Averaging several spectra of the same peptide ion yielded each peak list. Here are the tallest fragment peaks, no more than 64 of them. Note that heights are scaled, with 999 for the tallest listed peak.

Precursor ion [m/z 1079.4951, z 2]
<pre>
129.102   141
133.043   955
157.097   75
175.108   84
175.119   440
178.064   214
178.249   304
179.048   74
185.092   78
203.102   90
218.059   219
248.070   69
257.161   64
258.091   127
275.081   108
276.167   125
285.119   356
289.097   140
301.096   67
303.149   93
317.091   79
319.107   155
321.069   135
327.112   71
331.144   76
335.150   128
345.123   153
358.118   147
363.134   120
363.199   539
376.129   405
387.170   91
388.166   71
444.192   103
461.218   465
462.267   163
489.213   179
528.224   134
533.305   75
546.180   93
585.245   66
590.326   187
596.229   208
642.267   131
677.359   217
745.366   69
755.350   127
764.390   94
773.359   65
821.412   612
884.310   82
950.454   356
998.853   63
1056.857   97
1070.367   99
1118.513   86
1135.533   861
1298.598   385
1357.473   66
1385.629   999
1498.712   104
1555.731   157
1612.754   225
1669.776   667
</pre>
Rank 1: TGC[Carbamidomethyl]GIGGGISYGQEGSSGAVSTR, 0.99
Modified residues: carbamidomethylation on C3
Backbone bonds with an ion: 19 of 22
Source protein: Keratin-associated protein 1-5 (KRTAP1-5, Q9BYS1)
Species: Homo sapiens
Residues whose order the peaks leave open: T1-C3, G12-Q13
Interpreted peaks: {"immonium C(cam)": 133.043, "y_1": 175.119, "int(GC[Carbamidomethyl])": 218.059, "int(GC[Carbamidomethyl]G)": 275.081, "y_2": 276.167, "b_3-H2O": 301.096, "b_3": 319.107, "int(C[Carbamidomethyl]GI)": 331.144, "b_4-H2O": 358.118, "y_3": 363.199, "b_4": 376.129, "int(GC[Carbamidomethyl]GI)": 388.166, "a_5": 461.218, "y_4": 462.267, "b_5": 489.213, "b_6-H2O": 528.224, "y_5": 533.305, "b_7-H2O": 585.245, "y_6": 590.326, "b_8-H2O": 642.267, "y_7": 677.359, "a_9": 745.366, "b_9-H2O": 755.350, "y_8": 764.390, "b_9": 773.359, "y_9": 821.412, "y_10": 950.454, "y_12-NH3": 1118.513, "y_12": 1135.533, "y_13": 1298.598, "y_14": 1385.629, "y_15": 1498.712, "y_16": 1555.731, "y_17": 1612.754, "y_18": 1669.776}

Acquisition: In terms of species, the sample is from Homo sapiens. Frag. method: HCD.